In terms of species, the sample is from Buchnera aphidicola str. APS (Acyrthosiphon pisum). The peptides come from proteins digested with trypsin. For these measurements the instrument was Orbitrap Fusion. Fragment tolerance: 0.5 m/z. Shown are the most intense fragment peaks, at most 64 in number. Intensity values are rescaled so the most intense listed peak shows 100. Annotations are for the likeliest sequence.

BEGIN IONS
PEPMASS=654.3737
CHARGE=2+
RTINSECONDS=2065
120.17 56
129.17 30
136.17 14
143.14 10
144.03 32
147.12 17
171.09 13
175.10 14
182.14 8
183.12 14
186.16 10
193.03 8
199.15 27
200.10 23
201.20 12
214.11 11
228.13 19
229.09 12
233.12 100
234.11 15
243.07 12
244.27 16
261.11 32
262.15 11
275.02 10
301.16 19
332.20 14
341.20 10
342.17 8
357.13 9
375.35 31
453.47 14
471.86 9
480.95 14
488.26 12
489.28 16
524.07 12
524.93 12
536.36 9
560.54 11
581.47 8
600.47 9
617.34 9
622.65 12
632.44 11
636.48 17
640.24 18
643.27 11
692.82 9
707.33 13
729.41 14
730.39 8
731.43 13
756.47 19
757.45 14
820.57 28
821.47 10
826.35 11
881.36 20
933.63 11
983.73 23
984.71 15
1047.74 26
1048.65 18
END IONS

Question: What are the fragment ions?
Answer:
m/z 147.12: y(1) +K
m/z 332.20: y(3) +GK
m/z 560.54: y(5) +ID
m/z 707.33: y(6) +M(ox)
m/z 820.57: y(7) +L
m/z 933.63: y(8) +I
m/z 1047.74: y(9) +N
m/z 261.11: b(2) +FI
m/z 375.35: b(3) +N
m/z 488.26: b(4) +I
m/z 129.17: y(1)-18
m/z 357.13: b(3)-18
m/z 731.43: b(6)-17
m/z 233.12: a(2)
m/z 821.47: y(7) isotope
m/z 1048.65: y(9) isotope

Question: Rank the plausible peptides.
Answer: FINILM(ox)IDGKK [0.99]

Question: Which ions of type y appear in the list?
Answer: y1, y3, y5, y6, y7, y8 and y9.

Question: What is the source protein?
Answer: Small ribosomal subunit protein uS7 (rpsG, P57594), residues 26 to 36.

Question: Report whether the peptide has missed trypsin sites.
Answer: After K10; 1 in total.